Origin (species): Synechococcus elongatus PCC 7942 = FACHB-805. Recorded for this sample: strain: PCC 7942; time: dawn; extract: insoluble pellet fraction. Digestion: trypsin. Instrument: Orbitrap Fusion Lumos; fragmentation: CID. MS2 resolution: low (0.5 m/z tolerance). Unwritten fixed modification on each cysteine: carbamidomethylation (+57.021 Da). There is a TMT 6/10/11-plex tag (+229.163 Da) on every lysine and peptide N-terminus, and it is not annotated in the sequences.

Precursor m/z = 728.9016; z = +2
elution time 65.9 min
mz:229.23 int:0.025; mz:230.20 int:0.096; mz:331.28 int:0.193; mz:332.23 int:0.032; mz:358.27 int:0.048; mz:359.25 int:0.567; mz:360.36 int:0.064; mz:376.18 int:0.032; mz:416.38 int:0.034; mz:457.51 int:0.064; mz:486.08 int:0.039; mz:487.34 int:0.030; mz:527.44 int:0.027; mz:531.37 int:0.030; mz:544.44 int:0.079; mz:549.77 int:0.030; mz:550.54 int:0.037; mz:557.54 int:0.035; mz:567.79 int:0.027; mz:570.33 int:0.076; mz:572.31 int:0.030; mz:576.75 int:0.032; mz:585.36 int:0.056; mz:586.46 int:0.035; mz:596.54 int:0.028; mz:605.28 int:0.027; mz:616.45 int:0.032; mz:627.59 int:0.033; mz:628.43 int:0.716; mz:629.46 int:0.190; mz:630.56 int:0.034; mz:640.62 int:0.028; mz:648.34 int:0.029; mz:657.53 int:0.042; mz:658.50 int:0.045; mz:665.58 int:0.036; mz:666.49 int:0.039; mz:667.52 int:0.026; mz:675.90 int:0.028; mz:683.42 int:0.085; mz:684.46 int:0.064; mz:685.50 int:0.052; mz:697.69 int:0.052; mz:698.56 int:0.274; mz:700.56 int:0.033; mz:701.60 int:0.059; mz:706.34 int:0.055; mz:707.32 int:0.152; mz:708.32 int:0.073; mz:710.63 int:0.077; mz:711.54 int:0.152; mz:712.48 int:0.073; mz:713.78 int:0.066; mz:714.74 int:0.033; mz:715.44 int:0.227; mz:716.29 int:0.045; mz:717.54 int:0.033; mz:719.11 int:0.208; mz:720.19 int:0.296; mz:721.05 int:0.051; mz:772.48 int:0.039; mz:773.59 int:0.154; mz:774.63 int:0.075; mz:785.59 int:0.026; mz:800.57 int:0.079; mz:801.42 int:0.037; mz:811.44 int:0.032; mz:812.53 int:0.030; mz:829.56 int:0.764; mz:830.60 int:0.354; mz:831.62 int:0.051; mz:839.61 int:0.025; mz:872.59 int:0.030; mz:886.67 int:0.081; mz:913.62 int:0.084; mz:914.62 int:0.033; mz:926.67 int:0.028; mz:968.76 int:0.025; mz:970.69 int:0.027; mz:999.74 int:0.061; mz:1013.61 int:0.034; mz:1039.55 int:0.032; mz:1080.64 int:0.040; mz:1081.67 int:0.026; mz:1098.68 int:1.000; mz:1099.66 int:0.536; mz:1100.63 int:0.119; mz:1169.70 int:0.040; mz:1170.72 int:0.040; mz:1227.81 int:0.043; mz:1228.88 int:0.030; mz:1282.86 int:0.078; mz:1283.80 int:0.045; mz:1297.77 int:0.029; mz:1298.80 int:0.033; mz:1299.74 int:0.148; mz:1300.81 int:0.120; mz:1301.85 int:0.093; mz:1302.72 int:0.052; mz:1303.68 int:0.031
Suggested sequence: EPGDTALGQALR - 0.99
Modifications: only the fixed ones
Theoretical neutral mass: 1455.7884 Da
Share of listed intensity explained: 55%
Backbone bonds with an ion: 7 of 11
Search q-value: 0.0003
Residues whose order the peaks leave open: P2-D4, T5-A6, Q9-A10
What each peak is: y11 (1098.68), y8 (829.56), b4 (628.43), y3 or b1 (359.25), y11 iso1 (1099.66), y8 iso1 (830.60), precursor-H2O++ (720.19), a1 (331.28), b4 iso1 (629.46), b5-H2O or y7-NH3 (711.54), b7 (913.62), y5 (544.44), b6 (800.57), b11 (1282.86), b11 iso1 (1283.80), y6 (657.53), b10 (1169.70), a6 (772.48), b6 iso1 (801.42), b7 iso1 (914.62), y4 (487.34), y9-H2O (926.67), b8 (970.69), y5-NH3 (527.44)